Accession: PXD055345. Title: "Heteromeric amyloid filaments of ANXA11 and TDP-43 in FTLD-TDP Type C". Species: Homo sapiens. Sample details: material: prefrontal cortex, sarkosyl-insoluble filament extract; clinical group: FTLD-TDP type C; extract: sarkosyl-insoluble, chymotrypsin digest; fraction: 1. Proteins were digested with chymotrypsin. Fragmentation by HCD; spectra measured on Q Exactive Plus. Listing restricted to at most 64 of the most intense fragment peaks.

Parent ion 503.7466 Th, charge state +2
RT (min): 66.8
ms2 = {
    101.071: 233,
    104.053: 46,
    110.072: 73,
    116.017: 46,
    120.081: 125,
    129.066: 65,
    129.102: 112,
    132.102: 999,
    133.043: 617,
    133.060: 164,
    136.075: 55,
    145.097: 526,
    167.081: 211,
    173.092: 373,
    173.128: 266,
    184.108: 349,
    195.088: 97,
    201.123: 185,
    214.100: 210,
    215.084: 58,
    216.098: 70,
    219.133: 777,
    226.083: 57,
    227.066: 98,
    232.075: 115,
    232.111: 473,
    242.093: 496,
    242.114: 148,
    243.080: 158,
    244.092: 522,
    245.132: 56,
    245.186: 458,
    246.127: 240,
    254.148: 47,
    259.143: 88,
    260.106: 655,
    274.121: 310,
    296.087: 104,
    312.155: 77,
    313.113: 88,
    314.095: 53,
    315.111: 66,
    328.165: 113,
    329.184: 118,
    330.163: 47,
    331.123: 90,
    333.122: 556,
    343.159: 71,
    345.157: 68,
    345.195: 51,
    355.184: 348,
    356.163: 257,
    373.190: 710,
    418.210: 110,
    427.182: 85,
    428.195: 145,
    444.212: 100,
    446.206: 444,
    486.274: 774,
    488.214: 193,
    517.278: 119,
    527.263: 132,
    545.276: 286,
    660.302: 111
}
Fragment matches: y1 +L at 132.102; y2 +S at 219.133; b2 +TA at 173.092; b3 +C[+57.0215] at 333.122; b4 +L at 446.206; b5 +V at 545.276; b6 +D at 660.302; y2-H2O at 201.123; y3-H2O at 329.184; y3-NH3 at 330.163; y4-H2O at 444.212; b3-H2O at 315.111; b4-H2O at 428.195; b5-H2O at 527.263; a2 at 145.097; a4 at 418.210; a5 at 517.278; internal DQS-H2O at 313.113; internal DQS at 331.123; internal VDQ at 343.159; internal AC[+57.0215]L at 345.157; internal C[+57.0215]LV at 373.190; internal C[+57.0215]LVD at 488.214; Q immonium at 101.071; C(cam) immonium at 133.043
Rank 1: TAC[+57.0215]LVDQSL
Chance of being right: 99%
Modified residues: carbamidomethylation on C3
Elemental formula: C41H71N11O16S
Error: -1.4 ppm
Share of listed intensity explained: 48%
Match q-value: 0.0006
Species: Homo sapiens
Residues the ladder does not order: T1-A2